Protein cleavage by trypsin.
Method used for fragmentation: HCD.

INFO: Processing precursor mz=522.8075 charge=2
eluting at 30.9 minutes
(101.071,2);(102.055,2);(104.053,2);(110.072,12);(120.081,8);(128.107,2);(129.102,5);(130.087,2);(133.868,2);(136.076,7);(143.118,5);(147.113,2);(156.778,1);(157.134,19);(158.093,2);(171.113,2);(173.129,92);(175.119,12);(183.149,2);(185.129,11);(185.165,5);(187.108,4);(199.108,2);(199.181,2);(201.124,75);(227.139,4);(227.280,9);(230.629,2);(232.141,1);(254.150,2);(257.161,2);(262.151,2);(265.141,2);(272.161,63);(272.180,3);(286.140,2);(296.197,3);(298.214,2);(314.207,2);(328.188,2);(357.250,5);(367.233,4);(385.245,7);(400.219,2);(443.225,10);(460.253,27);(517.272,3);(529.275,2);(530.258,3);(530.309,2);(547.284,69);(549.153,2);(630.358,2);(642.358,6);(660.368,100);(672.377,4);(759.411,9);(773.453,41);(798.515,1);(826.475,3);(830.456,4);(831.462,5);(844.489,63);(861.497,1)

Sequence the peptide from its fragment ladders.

The neutral mass calculated from the precursor m/z 522.8075 and charge 2+ is 1043.600 Da.

y series read C-terminus first; origin at water plus a proton (19.018):
y1 175.119: +156.101 = R
y2 262.151: +87.032 = S
y4 460.253: +198.102 = a gap consistent with P + T
y5 547.284: +87.031 = S
y6 660.368: +113.084 = L/I
y7 773.453: +113.085 = L/I
y8 844.489: +71.036 = A
Taking the last y ion from MH+ leaves 200.12 = a gap consistent with L/I + S, or T + V

The b-ion series, read from the N-terminus, with a start of 1.007 (one proton):
b2 201.124: +200.117 = a gap consistent with L/I + S, or T + V
b3 272.161: +71.037 = A
b4 385.245: +113.084 = L/I

The steps fix {200.117}ALLS{198.102}SR, where a mass stands for residues that they leave open. Leu and Ile weigh the same, so both are written L.

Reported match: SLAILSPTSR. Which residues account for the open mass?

SL weighs 200.116, for the gap of 200.117.
PT weighs 198.100, for the gap of 198.102.
Total: 1043.598 Da calculated, 1043.600 Da from the precursor.

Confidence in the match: 99%
What each peak is: 660.368 [y6], 173.129 [a2], 201.124 [b2], 547.284 [y5], 272.161 [b3], 844.489 [y8], 773.453 [y7], 460.253 [y4], 157.134 [internal LA-CO], 175.119 [y1], 185.129 [internal LA], 443.225 [y4-NH3], 385.245 [b4], 642.358 [y6-H2O], 357.250 [a4], 367.233 [b4-H2O], 530.258 [y5-NH3], 296.197 [internal ILS-H2O], 826.475 [y8-H2O], 529.275 [y5-H2O], 314.207 [internal ILS], 199.108 [internal PT], 171.113 [internal PT-CO], 298.214 [internal LAI], 262.151 [y2], 286.140 [internal SPT], 254.150 [b3-H2O], 265.141 [y5-H2O++], 158.093 [y1-NH3]